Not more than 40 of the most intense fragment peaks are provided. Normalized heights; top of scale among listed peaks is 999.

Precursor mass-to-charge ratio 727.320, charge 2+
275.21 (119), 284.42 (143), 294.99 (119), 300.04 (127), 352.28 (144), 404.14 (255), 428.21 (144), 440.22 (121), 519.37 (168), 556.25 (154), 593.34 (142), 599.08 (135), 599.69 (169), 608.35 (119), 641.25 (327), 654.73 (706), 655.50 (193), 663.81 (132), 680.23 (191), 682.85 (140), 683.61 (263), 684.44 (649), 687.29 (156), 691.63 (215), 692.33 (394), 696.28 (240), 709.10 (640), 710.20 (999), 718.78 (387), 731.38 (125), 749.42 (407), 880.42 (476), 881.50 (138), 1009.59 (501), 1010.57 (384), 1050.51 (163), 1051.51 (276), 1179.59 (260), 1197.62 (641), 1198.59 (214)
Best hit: AGQGMEMTEDEKK (99%)
Mods: none; Calculated mass: 1452.6225 Da; Bond coverage: 7 of 12; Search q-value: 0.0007; Protein match: FMN-dependent NADH:quinone oxidoreductase 1 (azoR1, O35022); Neutral mass: 1452.625 Da
Assigned peaks:
275.21	y_2
428.21	b_5-NH3
519.37	y_4
556.25	b_6-H2O
599.69	y_10++
682.85	y_12-H2O++
687.29	b_7-H2O
718.78	p-H2O++
731.38	y_6-H2O
749.42	y_6
880.42	y_7
881.50	y_7 13C
1009.59	y_8
1010.57	y_8 13C
1050.51	b_10
1179.59	b_11 or y_10-H2O
1197.62	y_10
1198.59	y_10 13C

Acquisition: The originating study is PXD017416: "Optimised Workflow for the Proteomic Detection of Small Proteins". Organism(s): Bacillus subtilis subsp. subtilis str. 168. Conditions of this sample: strain: 168 trp+; material: cells; extract: Lys-C digest; method: LTQ Orbitrap Elite, CID. Fragmentation | CID. The fragment scans are low resolution (about ±0.5 m/z).